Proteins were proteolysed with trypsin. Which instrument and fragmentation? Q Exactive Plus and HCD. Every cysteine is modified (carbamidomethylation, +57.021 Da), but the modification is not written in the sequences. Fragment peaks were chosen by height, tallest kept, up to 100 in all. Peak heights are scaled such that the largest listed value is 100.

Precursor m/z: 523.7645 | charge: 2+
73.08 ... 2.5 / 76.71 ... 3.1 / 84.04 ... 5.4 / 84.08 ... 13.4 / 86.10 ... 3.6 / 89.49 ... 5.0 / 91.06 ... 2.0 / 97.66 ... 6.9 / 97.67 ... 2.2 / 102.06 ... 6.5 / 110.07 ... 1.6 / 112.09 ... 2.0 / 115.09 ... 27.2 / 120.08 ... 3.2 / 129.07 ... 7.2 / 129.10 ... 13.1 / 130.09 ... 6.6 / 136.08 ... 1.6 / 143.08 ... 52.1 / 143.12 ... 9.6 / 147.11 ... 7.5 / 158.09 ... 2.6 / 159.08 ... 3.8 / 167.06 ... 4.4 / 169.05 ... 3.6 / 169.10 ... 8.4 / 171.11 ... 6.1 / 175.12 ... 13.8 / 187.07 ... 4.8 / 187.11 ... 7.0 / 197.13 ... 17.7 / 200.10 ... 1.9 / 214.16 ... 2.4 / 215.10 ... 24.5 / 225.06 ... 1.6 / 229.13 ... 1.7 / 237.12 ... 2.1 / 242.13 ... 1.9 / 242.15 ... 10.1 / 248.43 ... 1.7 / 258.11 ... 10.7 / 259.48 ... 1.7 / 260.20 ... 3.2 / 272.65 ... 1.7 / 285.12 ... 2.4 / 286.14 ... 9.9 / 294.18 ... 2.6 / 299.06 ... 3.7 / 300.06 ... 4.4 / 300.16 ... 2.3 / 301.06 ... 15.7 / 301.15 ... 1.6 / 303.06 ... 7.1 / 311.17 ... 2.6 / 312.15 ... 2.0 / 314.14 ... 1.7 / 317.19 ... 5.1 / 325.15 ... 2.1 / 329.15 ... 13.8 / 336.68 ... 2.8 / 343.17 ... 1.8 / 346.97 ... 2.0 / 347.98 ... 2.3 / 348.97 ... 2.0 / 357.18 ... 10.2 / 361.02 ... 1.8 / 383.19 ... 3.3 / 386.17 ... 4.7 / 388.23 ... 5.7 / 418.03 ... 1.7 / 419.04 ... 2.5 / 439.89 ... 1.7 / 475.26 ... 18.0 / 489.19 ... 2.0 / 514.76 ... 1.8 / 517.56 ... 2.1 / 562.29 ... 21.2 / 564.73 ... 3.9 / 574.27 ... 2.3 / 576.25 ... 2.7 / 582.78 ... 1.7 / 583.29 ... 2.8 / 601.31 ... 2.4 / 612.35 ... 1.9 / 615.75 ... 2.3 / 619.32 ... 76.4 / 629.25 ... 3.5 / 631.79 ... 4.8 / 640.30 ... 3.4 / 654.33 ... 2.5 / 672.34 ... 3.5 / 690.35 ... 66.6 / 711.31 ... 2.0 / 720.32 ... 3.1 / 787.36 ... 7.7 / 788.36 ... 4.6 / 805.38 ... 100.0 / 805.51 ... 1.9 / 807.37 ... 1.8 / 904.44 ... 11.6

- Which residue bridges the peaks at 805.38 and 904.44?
  The gap amounts to 99.06; the matching residue is valine (V) at residue mass 99.07.

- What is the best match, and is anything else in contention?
  AAVDAGSSAAAR (prob. 99%)

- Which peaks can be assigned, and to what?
  175.12 = y1; 317.19 = y3; 388.23 = y4; 475.26 = y5; 562.29 = y6; 619.32 = y7; 690.35 = y8; 805.38 = y9; 904.44 = y10; 143.08 = b2; 242.15 = b3; 357.18 = b4; 158.09 = y1-NH3; 229.13 = y2-NH3; 300.16 = y3-NH3; 272.65 = y6-H2O^2+; 601.31 = y7-H2O; 301.15 = y7-H2O^2+; 672.34 = y8-H2O; 336.68 = y8-H2O^2+; 787.36 = y9-H2O; 788.36 = y9-NH3; 115.09 = a2; 214.16 = a3; 129.07 = internal AG; 143.12 = internal AV-CO; 159.08 = internal SA; 171.11 = internal AV; 187.07 = internal DA; 187.11 = internal VD-CO; 215.10 = internal VD; 286.14 = internal AVD; 112.09 = immonium R-NH3

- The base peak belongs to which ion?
  The peak at m/z 805.38 is y9: the last 9 residues (DAGSSAAAR), charge 1+.

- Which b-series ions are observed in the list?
  b2, b3 and b4.